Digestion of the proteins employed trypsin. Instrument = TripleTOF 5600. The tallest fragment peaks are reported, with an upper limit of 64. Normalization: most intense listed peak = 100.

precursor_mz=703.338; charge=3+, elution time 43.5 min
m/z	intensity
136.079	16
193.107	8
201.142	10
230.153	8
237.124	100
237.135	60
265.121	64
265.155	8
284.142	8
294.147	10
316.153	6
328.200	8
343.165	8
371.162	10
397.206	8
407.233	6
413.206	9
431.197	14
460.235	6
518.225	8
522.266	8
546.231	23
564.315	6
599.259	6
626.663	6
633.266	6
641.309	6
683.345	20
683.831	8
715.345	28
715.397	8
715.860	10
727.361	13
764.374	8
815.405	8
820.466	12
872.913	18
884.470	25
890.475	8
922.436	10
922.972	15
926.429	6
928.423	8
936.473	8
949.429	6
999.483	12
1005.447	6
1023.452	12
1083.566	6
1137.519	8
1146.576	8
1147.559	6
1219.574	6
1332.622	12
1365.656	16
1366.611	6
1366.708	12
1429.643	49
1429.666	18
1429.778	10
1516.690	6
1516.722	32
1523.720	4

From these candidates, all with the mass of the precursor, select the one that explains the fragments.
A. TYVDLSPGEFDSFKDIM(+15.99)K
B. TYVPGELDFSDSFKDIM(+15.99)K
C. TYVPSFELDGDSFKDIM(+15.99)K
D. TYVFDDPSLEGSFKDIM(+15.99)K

Candidate A. Matching the b and y ions to the spectrum gives 14 for A, 8 for B, 8 for C and 7 for D.

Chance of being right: 0.99
Interpreted peaks: immonium Y = 136.079 | y2-CH4SO = 230.153 | a2 = 237.124 | b2 = 265.121 | y2 = 294.147 | DLS internal = 316.153 | SPGE internal = 371.162 | y3 = 407.233 | DLSP internal = 413.206 | PGEF internal = 431.197 | y4 = 522.266 | PGEFD internal = 546.231 | y12-CH4SO^2+ = 683.345 | y12^2+ = 715.345 | y14^2+ = 815.405 | y7-CH4SO = 820.466 | y15^2+ = 872.913 | y7 = 884.470 | y16^2+ = 922.436 | y8 = 999.483 | y9 = 1146.576 | y11 = 1332.622 | y12 = 1429.666 | y13 = 1516.690